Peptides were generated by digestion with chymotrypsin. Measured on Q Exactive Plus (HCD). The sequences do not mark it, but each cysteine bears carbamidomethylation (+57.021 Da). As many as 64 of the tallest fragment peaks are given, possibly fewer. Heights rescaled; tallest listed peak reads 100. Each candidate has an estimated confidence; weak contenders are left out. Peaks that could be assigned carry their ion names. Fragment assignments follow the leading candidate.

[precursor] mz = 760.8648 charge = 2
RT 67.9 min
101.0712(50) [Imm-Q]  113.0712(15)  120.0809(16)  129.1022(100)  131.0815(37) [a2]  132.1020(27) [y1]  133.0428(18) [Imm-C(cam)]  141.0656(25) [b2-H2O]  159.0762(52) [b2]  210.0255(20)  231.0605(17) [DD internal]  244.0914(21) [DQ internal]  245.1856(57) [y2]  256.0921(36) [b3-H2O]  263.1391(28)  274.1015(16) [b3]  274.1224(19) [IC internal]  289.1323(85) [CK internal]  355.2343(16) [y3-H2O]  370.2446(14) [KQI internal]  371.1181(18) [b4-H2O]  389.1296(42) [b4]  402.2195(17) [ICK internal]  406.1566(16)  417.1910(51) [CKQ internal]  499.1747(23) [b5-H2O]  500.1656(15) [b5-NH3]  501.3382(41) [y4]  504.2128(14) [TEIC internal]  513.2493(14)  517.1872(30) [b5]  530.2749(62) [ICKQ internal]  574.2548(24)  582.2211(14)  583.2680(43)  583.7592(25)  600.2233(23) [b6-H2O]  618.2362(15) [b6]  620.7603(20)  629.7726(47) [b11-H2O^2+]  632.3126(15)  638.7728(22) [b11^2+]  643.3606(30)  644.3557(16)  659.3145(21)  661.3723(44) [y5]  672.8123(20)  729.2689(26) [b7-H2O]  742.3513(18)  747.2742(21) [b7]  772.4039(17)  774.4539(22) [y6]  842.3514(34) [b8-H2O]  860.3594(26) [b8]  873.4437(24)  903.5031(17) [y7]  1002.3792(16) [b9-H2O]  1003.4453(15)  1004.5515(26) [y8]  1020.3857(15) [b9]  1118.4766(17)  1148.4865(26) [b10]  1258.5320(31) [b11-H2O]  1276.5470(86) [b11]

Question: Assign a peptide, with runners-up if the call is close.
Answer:
#1 GTDDQTEICKQIL, confident